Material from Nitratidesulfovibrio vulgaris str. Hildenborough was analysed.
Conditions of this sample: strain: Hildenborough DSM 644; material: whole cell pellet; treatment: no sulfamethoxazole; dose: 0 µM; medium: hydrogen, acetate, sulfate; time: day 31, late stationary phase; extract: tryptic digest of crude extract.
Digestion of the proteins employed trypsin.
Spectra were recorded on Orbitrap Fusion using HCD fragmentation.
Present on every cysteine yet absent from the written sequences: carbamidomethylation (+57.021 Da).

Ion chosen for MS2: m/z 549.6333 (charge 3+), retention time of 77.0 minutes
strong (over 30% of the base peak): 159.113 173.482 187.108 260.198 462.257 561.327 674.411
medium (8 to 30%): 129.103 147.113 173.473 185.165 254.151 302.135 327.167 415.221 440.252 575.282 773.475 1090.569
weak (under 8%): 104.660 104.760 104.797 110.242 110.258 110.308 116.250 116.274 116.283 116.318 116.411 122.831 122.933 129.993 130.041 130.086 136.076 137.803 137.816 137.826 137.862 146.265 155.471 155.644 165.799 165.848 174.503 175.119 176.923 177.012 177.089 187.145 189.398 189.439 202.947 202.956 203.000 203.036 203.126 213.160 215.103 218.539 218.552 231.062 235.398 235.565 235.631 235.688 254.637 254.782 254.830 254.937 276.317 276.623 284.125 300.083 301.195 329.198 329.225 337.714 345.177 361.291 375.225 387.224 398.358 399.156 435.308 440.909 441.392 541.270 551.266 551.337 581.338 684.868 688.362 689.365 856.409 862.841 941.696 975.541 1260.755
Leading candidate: SVGTIVDDSVIVSDIK 99%
Monoisotopic mass: 1645.8774 Da
Error: +0.4 ppm
Bond coverage: 11 of 15
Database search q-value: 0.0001
Order not shown by the fragments: S1-V2, G3-T4, I5-V6, D8-S9
Matched peaks: 129.103 y1-H2O+, 130.086 y1-NH3+, 147.113 y1+, 159.113 a2+, 185.165 internal IV-CO, 187.108 b2+, 213.160 internal IV, 215.103 internal VD, 231.062 internal DD, 260.198 y2+, 284.125 internal DSV-H2O, 302.135 internal DSV, 327.167 b4-H2O+, 329.198 y6-NH3++, 345.177 b4+, 375.225 y3+, 415.221 internal DSVI, 440.252 b5-H2O+, 462.257 y4+, 561.327 y5+, 674.411 y6+, 773.475 y7+, 856.409 b9-H2O+, 975.541 y9+, 1090.569 y10+